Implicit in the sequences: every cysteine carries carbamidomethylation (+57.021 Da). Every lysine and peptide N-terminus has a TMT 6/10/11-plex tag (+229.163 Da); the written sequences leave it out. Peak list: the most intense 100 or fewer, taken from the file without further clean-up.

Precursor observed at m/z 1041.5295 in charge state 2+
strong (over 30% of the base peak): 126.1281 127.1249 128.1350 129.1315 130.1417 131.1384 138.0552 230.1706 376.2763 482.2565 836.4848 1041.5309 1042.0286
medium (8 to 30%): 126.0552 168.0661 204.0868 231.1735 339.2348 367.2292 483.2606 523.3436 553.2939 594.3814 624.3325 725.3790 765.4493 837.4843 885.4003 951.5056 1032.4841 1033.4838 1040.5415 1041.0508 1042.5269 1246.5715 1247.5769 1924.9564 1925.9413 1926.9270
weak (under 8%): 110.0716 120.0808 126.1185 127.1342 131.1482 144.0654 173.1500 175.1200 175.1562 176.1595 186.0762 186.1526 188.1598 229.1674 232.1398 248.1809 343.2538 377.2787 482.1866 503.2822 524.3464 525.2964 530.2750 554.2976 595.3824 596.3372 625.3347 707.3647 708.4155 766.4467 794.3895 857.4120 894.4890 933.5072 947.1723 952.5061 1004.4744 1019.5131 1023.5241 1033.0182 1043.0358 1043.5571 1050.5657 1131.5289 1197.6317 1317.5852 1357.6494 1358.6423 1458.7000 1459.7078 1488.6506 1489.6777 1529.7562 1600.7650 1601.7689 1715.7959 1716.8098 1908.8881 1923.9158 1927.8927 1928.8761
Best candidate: HDAATCFVDAGNAFK [confident]
Calculated monoisotopic mass: 2081.0406 Da
Precursor mass error: +1.8 ppm
Intensity explained: 84%
From protein: Alpha-soluble NSF attachment protein (NAPA, P54920)
Position in protein: 79-93
Identified fragments:
Imm-H 110.07
Imm-F 120.08
tag reporter 126.12
tag reporter 126.13
tag reporter 127.12
tag reporter 127.13
tag reporter 128.14
tag reporter 129.13
tag reporter 130.14
tag reporter 131.14
tag reporter 131.15
whole tag 230.17
whole tag isotope 231.17
a(1) 339.23
b(1) 367.23
y(1) 376.28
y(1) isotope 377.28
b(2) 482.26
b(2) isotope 483.26
y(2) 523.34
y(2) isotope 524.35
a(3) 525.30
b(3) 553.29
b(3) isotope 554.30
y(3) 594.38
y(3) isotope 595.38
a(4) 596.34
b(4) 624.33
b(4) isotope 625.33
b(5)-H2O 707.36
y(4) 708.42
b(5) 725.38
y(5) 765.45
y(5) isotope 766.45
y(6) 836.48
y(6) isotope 837.48
a(6) 857.41
b(6) 885.40
y(7)-H2O 933.51
y(7) 951.51
y(7) isotope 952.51
a(7) 1004.47
b(7) 1032.48
precursor-NH3²⁺ 1033.02
b(7) isotope 1033.48
precursor²⁺ 1041.53
precursor²⁺ isotope 1042.03
precursor²⁺ 2nd isotope 1042.53
precursor²⁺ 3rd isotope 1043.04
y(8) 1050.57
b(8) 1131.53
y(9) 1197.63
b(9) 1246.57
b(9) isotope 1247.58
b(10) 1317.59
y(10) 1357.65
y(10) isotope 1358.64
y(11) 1458.70
y(11) isotope 1459.71
b(12) 1488.65
y(12) 1529.76
y(13) 1600.77
y(13) isotope 1601.77
y(14) 1715.80
y(14) isotope 1716.81

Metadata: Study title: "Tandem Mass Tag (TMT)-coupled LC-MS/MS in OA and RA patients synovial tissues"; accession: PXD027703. The sample was obtained from Homo sapiens. Synovial tissue lysed in SDT buffer (SDS, Tris, DTT), trypsin digestion, TMT labelling, high pH reversed-phase fractionation into fractions, LC-MS/MS on Q Exactive. The sample: run type: fraction series; material: synovial tissue; mixed groups: rheumatoid arthritis pools and osteoarthritis pools; extract: high pH reversed-phase peptide fraction. Digestion protease: trypsin. Acquisition details: instrument Q Exactive, fragmentation HCD.